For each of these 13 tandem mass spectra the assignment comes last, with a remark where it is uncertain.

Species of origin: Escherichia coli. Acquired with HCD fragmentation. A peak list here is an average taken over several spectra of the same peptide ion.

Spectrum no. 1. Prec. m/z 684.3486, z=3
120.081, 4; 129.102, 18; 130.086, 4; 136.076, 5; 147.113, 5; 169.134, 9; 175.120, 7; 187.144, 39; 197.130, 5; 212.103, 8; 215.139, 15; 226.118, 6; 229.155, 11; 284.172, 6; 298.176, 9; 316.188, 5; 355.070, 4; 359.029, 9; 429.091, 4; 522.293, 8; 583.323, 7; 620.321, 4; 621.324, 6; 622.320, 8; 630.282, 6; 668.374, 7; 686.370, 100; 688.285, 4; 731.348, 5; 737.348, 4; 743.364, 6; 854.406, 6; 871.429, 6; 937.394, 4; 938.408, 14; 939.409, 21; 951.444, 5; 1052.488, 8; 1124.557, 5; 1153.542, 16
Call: TNKPNLVC(cam)GPVQIC(cam)WHK 0.90
Share of listed intensity explained: 15%
Bond coverage: 7 of 16
Fragment ions: 129.102 -> y1-H2O; 130.086 -> y1-NH3; 147.113 -> y1; 284.172 -> y2; 630.282 -> y4; 668.374 -> b6; 743.364 -> y5; 871.429 -> y6; 1124.557 -> y9

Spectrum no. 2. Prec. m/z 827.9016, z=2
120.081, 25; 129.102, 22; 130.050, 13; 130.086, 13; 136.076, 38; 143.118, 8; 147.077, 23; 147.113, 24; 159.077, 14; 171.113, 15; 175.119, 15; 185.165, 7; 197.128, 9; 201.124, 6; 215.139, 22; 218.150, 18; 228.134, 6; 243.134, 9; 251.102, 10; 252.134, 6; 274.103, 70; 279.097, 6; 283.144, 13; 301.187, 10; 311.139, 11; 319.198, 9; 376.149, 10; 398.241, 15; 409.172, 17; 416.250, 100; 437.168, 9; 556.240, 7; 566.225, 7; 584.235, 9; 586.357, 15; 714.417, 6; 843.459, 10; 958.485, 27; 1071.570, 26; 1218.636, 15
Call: TGDYFLDEQGLPTAK 0.99
Share of listed intensity explained: 83%
Bond coverage: 12 of 14
Fragment ions: 120.081 -> imm F; 129.102 -> y1-H2O; 130.086 -> y1-NH3; 136.076 -> imm Y; 143.118 -> int GL-CO; 147.113 -> y1; 159.077 -> b2; 171.113 -> int GL; 201.124 -> y2-NH3; 218.150 -> y2; 251.102 -> int DY-CO; 274.103 -> b3; 279.097 -> int DY; 283.144 -> int YF-CO; 301.187 -> y3-H2O; 311.139 -> int YF; 319.198 -> y3; 398.241 -> y4-H2O; 409.172 -> a4; 416.250 -> y4; 437.168 -> b4; 556.240 -> a5; 566.225 -> b5-H2O; 584.235 -> b5; 586.357 -> y6; 714.417 -> y7; 843.459 -> y8; 958.485 -> y9; 1071.570 -> y10; 1218.636 -> y11

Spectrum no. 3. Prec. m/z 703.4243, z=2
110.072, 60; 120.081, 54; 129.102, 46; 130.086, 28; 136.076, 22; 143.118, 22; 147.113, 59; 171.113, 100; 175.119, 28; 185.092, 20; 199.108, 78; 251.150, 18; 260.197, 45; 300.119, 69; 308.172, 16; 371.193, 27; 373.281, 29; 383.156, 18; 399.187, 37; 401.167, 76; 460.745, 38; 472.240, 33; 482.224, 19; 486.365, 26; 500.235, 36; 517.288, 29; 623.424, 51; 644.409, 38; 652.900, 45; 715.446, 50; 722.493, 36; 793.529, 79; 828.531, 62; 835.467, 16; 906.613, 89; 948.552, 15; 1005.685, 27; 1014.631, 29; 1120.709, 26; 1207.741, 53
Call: TPSDVLAVHLLLK 0.99
Share of listed intensity explained: 78%
Bond coverage: 12 of 12
Fragment ions: 110.072 -> imm H; 129.102 -> y1-H2O; 130.086 -> y1-NH3; 147.113 -> y1; 171.113 -> a2; 185.092 -> int PS; 199.108 -> b2; 251.150 -> int HL; 260.197 -> y2; 300.119 -> int PSD; 308.172 -> int AVH; 373.281 -> y3; 383.156 -> b4-H2O; 399.187 -> int PSDV; 401.167 -> b4; 460.745 -> b9^2; 472.240 -> a5; 482.224 -> b5-H2O; 486.365 -> y4; 500.235 -> b5; 517.288 -> b10^2; 623.424 -> y5; 652.900 -> y12^2; 722.493 -> y6; 793.529 -> y7; 906.613 -> y8; 1005.685 -> y9; 1120.709 -> y10; 1207.741 -> y11

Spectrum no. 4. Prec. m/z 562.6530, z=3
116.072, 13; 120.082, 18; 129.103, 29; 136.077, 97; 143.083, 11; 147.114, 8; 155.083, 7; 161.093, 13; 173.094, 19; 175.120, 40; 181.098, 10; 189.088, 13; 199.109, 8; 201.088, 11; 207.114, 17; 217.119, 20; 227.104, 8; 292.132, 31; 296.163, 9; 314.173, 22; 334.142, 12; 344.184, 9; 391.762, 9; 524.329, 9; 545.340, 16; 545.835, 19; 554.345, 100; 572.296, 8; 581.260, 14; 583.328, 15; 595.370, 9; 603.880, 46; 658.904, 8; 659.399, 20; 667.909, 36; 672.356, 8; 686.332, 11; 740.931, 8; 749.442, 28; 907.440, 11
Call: STYQVPVEVRPVRR 0.90
Share of listed intensity explained: 63%
Bond coverage: 6 of 13
Fragment ions: 136.077 -> imm Y; 161.093 -> a2; 175.120 -> y1; 189.088 -> b2; 292.132 -> int YQ; 334.142 -> b3-H2O; 391.762 -> y6^2; 545.340 -> y9-H2O^2; 545.835 -> y9-NH3^2; 554.345 -> y9^2; 595.370 -> y10-NH3^2; 603.880 -> y10^2; 658.904 -> y11-H2O^2; 659.399 -> y11-NH3^2; 667.909 -> y11^2; 740.931 -> y12-NH3^2; 749.442 -> y12^2

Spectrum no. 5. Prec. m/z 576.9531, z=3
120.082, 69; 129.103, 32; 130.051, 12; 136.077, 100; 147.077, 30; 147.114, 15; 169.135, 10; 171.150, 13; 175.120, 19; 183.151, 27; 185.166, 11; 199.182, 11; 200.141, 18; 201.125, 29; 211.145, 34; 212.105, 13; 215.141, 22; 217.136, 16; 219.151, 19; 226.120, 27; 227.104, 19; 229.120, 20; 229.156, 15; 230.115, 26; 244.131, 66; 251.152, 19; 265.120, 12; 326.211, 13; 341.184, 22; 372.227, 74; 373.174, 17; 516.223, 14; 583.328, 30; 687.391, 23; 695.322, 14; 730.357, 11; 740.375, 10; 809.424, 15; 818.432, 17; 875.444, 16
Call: TGGGGGFITYMAMIPQK 0.90
Share of listed intensity explained: 36%
Bond coverage: 4 of 16
Fragment ions: 120.082 -> imm F; 129.103 -> y1-H2O; 136.077 -> imm Y; 147.114 -> y1; 372.227 -> y3; 516.223 -> b7-H2O; 687.391 -> y6; 730.357 -> b9-H2O; 818.432 -> y7

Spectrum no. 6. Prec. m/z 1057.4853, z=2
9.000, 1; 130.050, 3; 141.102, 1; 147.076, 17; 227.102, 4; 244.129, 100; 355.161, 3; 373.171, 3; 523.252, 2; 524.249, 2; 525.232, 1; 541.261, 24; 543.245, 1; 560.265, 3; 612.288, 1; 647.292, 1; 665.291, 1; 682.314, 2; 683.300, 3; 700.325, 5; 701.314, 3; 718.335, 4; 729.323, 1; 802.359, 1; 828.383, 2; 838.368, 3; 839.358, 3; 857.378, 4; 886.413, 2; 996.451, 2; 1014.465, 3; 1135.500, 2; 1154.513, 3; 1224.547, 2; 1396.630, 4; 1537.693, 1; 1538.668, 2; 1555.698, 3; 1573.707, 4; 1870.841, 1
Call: TTSGNVSAPAQSTQDGAPAEPQ 0.90
Share of listed intensity explained: 81%
Bond coverage: 7 of 21
Fragment ions: 130.050 -> y1-NH3; 147.076 -> y1; 227.102 -> y2-NH3; 244.129 -> y2; 355.161 -> y3-H2O; 373.171 -> y3; 523.252 -> y5-H2O; 541.261 -> y5; 543.245 -> b6-NH3; 560.265 -> b6; 647.292 -> b7; 700.325 -> b8-H2O; 701.314 -> b8-NH3; 718.335 -> b8; 1396.630 -> y14; 1555.698 -> b17-H2O; 1573.707 -> b17; 1870.841 -> b20

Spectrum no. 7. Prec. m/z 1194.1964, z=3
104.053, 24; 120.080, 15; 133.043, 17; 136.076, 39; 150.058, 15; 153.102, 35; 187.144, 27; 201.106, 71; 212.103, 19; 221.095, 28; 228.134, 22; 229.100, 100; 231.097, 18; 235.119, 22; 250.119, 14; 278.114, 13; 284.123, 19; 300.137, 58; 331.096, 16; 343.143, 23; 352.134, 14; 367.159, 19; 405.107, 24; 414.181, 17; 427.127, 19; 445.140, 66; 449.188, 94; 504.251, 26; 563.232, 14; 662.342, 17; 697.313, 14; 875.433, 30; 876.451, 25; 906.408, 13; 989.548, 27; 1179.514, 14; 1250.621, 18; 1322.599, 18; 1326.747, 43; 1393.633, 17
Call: TIPHLWQIC(cam)EDMTEVC(cam)PDATMLNYVNPMAM 0.90
Share of listed intensity explained: 46%
Bond coverage: 8 of 29
Fragment ions: 104.053 -> imm M; 133.043 -> imm C(cam); 136.076 -> imm Y; 150.058 -> y1; 187.144 -> a2; 221.095 -> y2; 284.123 -> int PDA; 300.137 -> int PMA; 343.143 -> int NPM; 352.134 -> y3; 405.107 -> int C(cam)ED; 414.181 -> int NPMA; 449.188 -> y4; 563.232 -> y5; 662.342 -> int PHLWQ; 697.313 -> b11^2; 876.451 -> b7; 989.548 -> b8; 1393.633 -> b11

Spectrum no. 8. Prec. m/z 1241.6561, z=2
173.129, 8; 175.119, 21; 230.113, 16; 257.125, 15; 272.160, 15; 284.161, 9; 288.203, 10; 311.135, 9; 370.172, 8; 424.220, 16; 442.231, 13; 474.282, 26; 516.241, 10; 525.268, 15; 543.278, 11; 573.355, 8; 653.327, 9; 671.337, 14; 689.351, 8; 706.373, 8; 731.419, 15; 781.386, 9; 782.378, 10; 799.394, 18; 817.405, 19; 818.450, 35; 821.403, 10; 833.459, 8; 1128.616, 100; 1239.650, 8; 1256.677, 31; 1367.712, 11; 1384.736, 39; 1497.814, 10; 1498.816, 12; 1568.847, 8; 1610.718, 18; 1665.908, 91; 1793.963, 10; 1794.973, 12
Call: TSISATQQPAIQQPNVSGTVWIR 0.99
Share of listed intensity explained: 82%
Bond coverage: 13 of 22
Fragment ions: 175.119 -> y1; 230.113 -> int TQ; 257.125 -> int QQ; 272.160 -> int ISA; 284.161 -> b3-H2O; 288.203 -> y2; 442.231 -> b5-H2O; 474.282 -> y3; 543.278 -> b6-H2O; 573.355 -> y4; 671.337 -> b7-H2O; 689.351 -> b7; 731.419 -> y6; 799.394 -> b8-H2O; 817.405 -> b8; 818.450 -> y7; 833.459 -> y15^2; 1128.616 -> y10; 1239.650 -> y11-NH3; 1256.677 -> y11; 1367.712 -> y12-NH3; 1384.736 -> y12; 1497.814 -> y13; 1498.816 -> y13 M+1; 1568.847 -> y14; 1665.908 -> y15; 1793.963 -> y16; 1794.973 -> y16 M+1

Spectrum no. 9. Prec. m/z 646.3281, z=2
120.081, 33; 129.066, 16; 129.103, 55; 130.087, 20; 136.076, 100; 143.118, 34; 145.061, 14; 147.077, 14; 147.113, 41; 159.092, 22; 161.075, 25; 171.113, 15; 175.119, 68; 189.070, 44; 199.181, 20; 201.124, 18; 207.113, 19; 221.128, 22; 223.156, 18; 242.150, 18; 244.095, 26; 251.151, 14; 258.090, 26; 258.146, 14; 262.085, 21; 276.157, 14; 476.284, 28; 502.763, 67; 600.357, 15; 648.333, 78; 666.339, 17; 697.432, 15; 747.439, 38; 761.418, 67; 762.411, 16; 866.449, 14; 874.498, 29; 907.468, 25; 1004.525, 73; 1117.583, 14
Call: SSN(deam)GALLGDSTLR 0.99
Share of listed intensity explained: 29%
Bond coverage: 6 of 12
Fragment ions: 147.077 -> a2; 175.119 -> y1; 242.150 -> int GAL; 244.095 -> int N(deam)GA; 476.284 -> y4; 648.333 -> y6; 761.418 -> y7; 762.411 -> y7 M+1; 874.498 -> y8; 1117.583 -> y11

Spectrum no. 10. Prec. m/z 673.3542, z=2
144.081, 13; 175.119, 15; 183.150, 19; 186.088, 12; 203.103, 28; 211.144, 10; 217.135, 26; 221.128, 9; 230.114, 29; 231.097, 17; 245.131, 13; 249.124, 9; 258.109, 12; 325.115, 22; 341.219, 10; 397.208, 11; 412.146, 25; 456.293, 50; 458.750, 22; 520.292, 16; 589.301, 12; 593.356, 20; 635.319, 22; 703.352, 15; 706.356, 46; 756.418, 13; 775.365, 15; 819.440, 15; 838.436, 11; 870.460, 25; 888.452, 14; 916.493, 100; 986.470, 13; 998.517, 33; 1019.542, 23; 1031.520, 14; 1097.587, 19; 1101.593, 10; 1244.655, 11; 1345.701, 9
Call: TFVQNYHPALR 0.99
Share of listed intensity explained: 26%
Bond coverage: 8 of 10
Fragment ions: 175.119 -> y1; 221.128 -> a2; 249.124 -> b2; 456.293 -> y4; 593.356 -> y5; 756.418 -> y6; 870.460 -> y7; 998.517 -> y8; 1097.587 -> y9; 1244.655 -> y10; 1345.701 -> prec

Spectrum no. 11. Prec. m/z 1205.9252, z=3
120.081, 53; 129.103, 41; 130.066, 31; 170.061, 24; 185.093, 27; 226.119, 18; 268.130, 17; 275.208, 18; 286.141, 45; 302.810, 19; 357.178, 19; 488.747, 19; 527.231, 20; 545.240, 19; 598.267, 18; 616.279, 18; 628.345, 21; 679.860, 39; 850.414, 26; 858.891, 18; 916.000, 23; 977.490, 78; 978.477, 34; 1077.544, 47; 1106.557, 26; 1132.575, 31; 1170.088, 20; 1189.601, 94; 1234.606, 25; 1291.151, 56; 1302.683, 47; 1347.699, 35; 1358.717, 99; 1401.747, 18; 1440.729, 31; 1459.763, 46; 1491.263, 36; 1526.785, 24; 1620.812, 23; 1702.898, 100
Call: TTTAGMATWILEQ(deam)C(cam)GYKPGFVIGGVPGNFEVSAR 0.60
Fragment ions: 120.081 -> imm F; 185.093 -> b2-H2O; 286.141 -> b3-H2O; 357.178 -> b4-H2O; 488.747 -> y9^2; 545.240 -> b6-H2O; 616.279 -> b7-H2O; 916.000 -> y18^2; 1132.575 -> y11; 1189.601 -> y12; 1302.683 -> y13; 1401.747 -> y14; 1702.898 -> y17

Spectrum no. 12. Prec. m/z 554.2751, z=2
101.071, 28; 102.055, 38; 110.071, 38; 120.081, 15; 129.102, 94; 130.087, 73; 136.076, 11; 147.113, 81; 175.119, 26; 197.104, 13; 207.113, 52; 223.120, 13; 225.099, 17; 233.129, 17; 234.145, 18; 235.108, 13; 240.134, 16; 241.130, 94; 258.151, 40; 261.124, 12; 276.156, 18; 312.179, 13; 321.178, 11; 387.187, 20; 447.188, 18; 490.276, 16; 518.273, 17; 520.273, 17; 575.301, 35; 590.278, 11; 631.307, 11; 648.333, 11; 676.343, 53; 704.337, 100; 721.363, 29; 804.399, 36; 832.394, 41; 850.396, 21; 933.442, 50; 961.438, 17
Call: TRPYGEQEK 0.99
Share of listed intensity explained: 69%
Bond coverage: 5 of 8
Fragment ions: 101.071 -> imm Q; 102.055 -> imm E; 129.102 -> y1-H2O; 130.087 -> y1-NH3; 136.076 -> imm Y; 147.113 -> y1; 233.129 -> int PY-CO; 241.130 -> b2-NH3; 261.124 -> int PY; 276.156 -> y2; 387.187 -> y3-NH3; 447.188 -> int PYGE; 490.276 -> a4; 518.273 -> b4; 590.278 -> y5; 676.343 -> a6; 704.337 -> b6; 804.399 -> a7; 832.394 -> b7; 850.396 -> y7; 933.442 -> a8; 961.438 -> b8

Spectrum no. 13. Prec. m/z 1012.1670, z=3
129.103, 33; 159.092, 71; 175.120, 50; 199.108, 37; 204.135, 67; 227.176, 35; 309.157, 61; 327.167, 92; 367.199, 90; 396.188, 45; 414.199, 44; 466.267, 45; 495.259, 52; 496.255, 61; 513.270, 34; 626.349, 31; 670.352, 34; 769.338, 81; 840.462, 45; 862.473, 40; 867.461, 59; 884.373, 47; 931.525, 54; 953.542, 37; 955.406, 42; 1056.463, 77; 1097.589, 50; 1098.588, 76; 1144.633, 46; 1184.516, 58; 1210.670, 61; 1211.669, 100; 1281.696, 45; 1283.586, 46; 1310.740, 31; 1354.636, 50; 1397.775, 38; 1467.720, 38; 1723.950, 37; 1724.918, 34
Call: TSRPLDVALQQDGWLAVQTADGSEGYTR 0.90
Share of listed intensity explained: 38%
Bond coverage: 13 of 27
Fragment ions: 159.092 -> imm W; 175.120 -> y1; 496.255 -> y4; 670.352 -> b6; 769.338 -> y7; 840.462 -> b8; 867.461 -> b16-H2O^2; 884.373 -> y8; 953.542 -> b9; 955.406 -> y9; 1056.463 -> y10; 1184.516 -> y11; 1283.586 -> y12; 1354.636 -> y13; 1467.720 -> y14